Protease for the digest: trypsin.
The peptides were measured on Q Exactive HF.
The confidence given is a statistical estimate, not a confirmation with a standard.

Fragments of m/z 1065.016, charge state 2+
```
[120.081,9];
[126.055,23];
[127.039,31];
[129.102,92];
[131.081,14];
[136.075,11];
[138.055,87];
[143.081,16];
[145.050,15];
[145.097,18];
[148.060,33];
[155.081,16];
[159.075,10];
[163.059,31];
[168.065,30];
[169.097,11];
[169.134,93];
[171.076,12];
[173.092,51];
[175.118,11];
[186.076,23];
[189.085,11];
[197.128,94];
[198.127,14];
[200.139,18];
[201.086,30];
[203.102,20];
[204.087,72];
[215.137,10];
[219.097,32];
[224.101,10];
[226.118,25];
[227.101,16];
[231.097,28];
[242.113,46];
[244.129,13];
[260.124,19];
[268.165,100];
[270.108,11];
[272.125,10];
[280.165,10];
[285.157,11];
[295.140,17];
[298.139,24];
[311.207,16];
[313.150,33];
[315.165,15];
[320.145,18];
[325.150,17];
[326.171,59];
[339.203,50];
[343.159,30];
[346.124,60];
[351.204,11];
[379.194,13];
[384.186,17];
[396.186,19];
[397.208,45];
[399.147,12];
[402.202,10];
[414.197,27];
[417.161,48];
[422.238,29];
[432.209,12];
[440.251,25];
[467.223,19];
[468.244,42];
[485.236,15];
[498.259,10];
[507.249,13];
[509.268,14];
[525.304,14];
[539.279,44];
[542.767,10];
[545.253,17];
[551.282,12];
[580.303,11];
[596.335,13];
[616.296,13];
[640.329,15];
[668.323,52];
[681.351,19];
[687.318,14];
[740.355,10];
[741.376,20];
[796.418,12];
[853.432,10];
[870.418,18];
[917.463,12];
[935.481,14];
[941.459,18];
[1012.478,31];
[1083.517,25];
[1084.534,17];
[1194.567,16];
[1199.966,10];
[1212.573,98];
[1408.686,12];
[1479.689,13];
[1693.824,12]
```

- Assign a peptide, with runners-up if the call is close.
  TEDAKPVEAAAEPVAATSATAE (0.99)

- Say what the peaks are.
  y1 148.060, y2 219.097, y3 320.145, y10 917.463, b2 231.097, b3 346.124, b4 417.161, b5 545.253, b7 741.376, b8 870.418, b9 941.459, b12 1212.573, b14 1408.686, y2-H2O 201.086, b4-H2O 399.147, b12-H2O 1194.567, a2 203.102, internal AAT-H2O 226.118, internal ATS-H2O 242.113, internal AAT 244.129, internal ATS 260.124, internal PVA 268.165, internal EAA 272.125, internal AEP 298.139, internal DAK 315.165, internal PVE 326.171, internal PVAA 339.203, internal EAAA 343.159, internal PVEA 397.208, internal PVAAT 440.251, internal PVEAA 468.244, internal PVEAAA 539.279

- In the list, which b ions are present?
  b2, b3, b4, b5, b7, b8, b9, b12 and b14.